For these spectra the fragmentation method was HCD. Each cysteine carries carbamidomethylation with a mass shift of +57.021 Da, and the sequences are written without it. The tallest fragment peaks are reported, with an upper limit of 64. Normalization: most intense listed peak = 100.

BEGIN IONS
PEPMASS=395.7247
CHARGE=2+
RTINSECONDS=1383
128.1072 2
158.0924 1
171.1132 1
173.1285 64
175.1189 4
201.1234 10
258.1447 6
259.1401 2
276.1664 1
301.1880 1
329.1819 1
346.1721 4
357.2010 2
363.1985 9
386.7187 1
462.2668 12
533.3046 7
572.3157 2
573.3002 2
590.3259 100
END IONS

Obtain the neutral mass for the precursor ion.
Result 789.435 Da; calc: (m/z − 1.00728) × 2.

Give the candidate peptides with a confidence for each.
SLGAVSTR
Est. probability: 0.99

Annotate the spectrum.
158.0924 (y1-NH3), 171.1132 (int LG), 173.1285 (a2), 175.1189 (y1), 201.1234 (b2), 258.1447 (b3), 259.1401 (y2-NH3), 276.1664 (y2), 301.1880 (a4), 329.1819 (b4), 346.1721 (y3-NH3), 363.1985 (y3), 386.7187 (p-H2O++), 462.2668 (y4), 533.3046 (y5), 572.3157 (y6-H2O), 573.3002 (y6-NH3), 590.3259 (y6)

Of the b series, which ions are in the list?
b2, b3 and b4.

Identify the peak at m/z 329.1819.
The peak at m/z 329.1819 belongs to b4, i.e. the first 4 residues (SLGA), charge 1+.

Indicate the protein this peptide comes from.
Serpin B13 (SERPINB13, Q9UIV8), residues 3 to 10.

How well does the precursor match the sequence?
A theoretical m/z of 395.7245 puts the error at +0.5 ppm.